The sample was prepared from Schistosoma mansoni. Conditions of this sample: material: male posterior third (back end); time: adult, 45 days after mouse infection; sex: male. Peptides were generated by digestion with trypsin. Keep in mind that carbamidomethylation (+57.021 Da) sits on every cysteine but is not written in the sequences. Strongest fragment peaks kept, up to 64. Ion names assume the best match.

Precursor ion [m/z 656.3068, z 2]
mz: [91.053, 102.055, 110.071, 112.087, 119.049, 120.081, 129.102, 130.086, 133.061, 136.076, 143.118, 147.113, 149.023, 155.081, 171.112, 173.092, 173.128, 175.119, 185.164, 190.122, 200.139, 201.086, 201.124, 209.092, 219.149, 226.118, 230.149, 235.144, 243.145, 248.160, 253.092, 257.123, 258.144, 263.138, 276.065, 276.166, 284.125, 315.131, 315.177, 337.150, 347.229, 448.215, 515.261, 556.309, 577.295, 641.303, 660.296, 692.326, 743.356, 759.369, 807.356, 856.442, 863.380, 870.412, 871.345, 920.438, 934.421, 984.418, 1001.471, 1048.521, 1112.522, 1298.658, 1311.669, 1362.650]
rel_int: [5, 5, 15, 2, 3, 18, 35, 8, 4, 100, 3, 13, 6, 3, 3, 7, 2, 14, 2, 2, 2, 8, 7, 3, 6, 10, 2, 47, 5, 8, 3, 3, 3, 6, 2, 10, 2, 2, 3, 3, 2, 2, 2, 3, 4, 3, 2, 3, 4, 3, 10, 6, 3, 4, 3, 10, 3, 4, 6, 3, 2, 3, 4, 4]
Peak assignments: y1 (175.12); y2 (276.17); y4 (448.22); y6-CH4SO (660.30); y7-CH4SO (759.37); y10-CH4SO (1001.47); a2 (219.15); imm E (102.06); imm R-NH3 (112.09); imm F (120.08)
Ranking:
* VFGGQVM(+15.99)EGDTR, tentative
Precursor neutral mass: 1310.599 Da